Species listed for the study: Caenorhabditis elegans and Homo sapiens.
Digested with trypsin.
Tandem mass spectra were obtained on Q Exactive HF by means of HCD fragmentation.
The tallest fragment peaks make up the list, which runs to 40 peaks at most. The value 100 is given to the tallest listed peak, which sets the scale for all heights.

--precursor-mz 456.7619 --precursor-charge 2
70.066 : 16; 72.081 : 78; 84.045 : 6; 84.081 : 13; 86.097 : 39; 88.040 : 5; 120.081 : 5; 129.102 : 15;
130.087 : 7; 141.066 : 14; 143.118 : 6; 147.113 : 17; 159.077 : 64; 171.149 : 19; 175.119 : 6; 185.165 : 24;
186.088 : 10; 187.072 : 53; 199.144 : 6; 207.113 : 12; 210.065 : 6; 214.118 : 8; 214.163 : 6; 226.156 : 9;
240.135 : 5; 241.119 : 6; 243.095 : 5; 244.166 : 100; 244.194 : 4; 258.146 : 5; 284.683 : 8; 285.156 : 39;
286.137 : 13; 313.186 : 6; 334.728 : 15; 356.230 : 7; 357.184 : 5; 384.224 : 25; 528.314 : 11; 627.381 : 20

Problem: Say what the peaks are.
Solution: 147.113 [y1 +K] | 244.166 [y2 +P] | 528.314 [y5 +NAV] | 627.381 [y6 +V] | 187.072 [b2 +DA] | 286.137 [b3 +V] | 129.102 [y1-H2O] | 130.087 [y1-NH3] | 226.156 [y2-H2O] | 88.040 [a1] | 159.077 [a2] | 258.146 [a3] | 171.149 [VV-CO internal] | 186.088 [NA internal] | 199.144 [VV internal] | 214.118 [VN internal] | 285.156 [VNA internal] | 313.186 [VVN internal] | 384.224 [AVVN internal] | 70.066 [imm. P] | 72.081 [imm. V] | 84.081 [imm. K-NH3]

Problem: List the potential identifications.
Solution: DAVVNAVPK
Certainty: confident, 99%

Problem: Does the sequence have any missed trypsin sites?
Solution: No missed cleavages.